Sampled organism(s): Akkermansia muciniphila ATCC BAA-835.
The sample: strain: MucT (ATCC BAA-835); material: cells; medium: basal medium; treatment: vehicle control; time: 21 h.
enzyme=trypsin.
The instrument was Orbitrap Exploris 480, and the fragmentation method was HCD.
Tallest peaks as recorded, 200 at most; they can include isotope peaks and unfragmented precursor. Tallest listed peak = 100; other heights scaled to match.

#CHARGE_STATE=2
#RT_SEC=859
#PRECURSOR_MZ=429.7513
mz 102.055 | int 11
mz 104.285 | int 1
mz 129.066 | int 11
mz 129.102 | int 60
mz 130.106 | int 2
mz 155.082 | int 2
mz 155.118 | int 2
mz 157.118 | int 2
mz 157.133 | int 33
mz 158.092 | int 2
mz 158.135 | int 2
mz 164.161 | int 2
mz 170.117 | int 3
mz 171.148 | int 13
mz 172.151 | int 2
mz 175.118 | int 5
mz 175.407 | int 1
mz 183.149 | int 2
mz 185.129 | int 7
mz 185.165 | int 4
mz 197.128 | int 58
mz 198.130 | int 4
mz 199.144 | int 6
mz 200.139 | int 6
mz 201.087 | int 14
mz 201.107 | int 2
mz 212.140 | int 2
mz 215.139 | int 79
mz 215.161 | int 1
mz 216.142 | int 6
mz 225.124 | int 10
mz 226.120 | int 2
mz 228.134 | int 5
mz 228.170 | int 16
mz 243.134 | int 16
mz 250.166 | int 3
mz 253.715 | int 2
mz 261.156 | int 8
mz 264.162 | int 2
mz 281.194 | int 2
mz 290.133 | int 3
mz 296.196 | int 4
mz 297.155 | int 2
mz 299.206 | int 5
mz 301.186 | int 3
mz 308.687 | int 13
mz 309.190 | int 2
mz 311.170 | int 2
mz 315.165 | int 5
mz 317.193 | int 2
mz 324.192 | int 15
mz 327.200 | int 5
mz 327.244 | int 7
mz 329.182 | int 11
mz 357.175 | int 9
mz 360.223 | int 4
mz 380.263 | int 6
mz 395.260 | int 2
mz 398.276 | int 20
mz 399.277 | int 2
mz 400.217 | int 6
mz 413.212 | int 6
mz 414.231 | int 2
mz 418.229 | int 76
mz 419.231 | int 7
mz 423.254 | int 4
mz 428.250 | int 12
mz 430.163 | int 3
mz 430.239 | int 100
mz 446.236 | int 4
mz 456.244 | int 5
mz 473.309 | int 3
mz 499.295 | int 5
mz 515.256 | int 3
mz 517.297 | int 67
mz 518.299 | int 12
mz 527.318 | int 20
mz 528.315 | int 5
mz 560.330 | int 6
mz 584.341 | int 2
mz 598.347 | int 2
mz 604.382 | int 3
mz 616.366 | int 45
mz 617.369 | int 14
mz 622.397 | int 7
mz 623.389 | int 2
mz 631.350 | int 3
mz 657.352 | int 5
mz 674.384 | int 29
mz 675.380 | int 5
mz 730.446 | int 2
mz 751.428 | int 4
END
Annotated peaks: 102.055 a1, 171.148 internal VV-28, 172.151 internal VV-28 13C, 199.144 internal VV, 200.139 internal KA, 201.087 y2-18, 201.107 y4-17(2+), 215.139 a2, 216.142 a2 13C, 225.124 b2-18, 228.170 internal VK, 243.134 b2, 290.133 y3, 299.206 internal VKA, 308.687 y6(2+), 309.190 y6(2+) 13C, 311.170 internal KAE-18, 324.192 b3-18, 329.182 internal KAE, 398.276 internal VVKA, 399.277 internal VVKA 13C, 400.217 y4-18, 418.229 y4, 419.231 y4 13C, 428.250 internal VKAE, 517.297 y5, 518.299 y5 13C, 616.366 y6, 617.369 y6 13C, 622.397 b6-18, 751.428 b7-18
Possible identities:
- EIVVKAEA	0.95
Elemental formula: C38H67N9O13
Error: +2.6 ppm
Intensity explained: 50%
Backbone bonds with an ion: 4 of 7
Protein's organism: Akkermansia muciniphila